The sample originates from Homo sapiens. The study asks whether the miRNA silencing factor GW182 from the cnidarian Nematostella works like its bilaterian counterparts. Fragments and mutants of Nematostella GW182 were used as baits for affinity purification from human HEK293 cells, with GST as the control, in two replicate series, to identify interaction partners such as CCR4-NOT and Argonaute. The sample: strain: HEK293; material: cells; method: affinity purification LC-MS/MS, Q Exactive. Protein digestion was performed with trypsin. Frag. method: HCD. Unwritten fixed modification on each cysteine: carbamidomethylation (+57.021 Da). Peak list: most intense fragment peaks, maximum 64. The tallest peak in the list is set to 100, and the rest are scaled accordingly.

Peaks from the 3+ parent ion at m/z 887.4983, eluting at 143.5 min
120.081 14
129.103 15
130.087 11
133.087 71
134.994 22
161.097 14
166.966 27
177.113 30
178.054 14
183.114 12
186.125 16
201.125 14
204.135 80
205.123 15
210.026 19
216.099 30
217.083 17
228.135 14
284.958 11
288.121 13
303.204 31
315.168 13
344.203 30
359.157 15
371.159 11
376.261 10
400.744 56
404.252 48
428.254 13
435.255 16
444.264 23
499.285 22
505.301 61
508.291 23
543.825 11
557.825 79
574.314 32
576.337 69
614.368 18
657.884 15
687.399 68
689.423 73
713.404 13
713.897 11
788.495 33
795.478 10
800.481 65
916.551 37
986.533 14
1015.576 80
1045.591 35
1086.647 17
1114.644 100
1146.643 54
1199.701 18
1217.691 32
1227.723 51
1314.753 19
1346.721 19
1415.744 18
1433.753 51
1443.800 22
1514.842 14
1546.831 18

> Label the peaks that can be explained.
204.14 (y2), 303.20 (y3), 404.25 (y4), 505.30 (y5), 576.34 (y6), 689.42 (y7), 788.50 (y8), 916.55 (y9), 1045.59 (y10), 1146.64 (y11), 1217.69 (y12), 1346.72 (y13), 1433.75 (y14), 1546.83 (y15), 574.31 (b5), 687.40 (b6), 344.20 (b6 2+), 800.48 (b7), 400.74 (b7 2+), 444.26 (b8 2+), 1015.58 (b9), 508.29 (b9 2+), 1114.64 (b10), 557.83 (b10 2+), 1227.72 (b11), 614.37 (b11 2+), 1314.75 (b12), 657.88 (b12 2+), 1443.80 (b13), 1514.84 (b14), 986.53 (b18 2+), 129.10 (y1-H2O), 130.09 (y1-NH3), 186.13 (y2-H2O), 1415.74 (y14-H2O), 435.26 (b8-H2O 2+), 499.29 (b9-H2O 2+), 713.40 (b13-H2O 2+), 713.90 (b13-NH3 2+), 1086.65 (a10), 183.11 (IS-H2O internal), 201.13 (IS internal), 216.10 (SQ internal), 217.08 (SE internal), 228.14 (QV internal), 288.12 (SEA internal), 315.17 (SQV internal), 359.16 (TEQ internal), 428.25 (ISQV internal), 120.08 (F immonium)

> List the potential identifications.
RAAFQIISQVISEATEQVLATTVGK
Probability: 0.99

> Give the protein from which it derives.
A-kinase anchor protein 1, mitochondrial (AKAP1, Q92667), residues 346 to 370.

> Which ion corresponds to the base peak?
Peak m/z 1114.644 -> b10: the first 10 residues (RAAFQIISQV), charge 1+.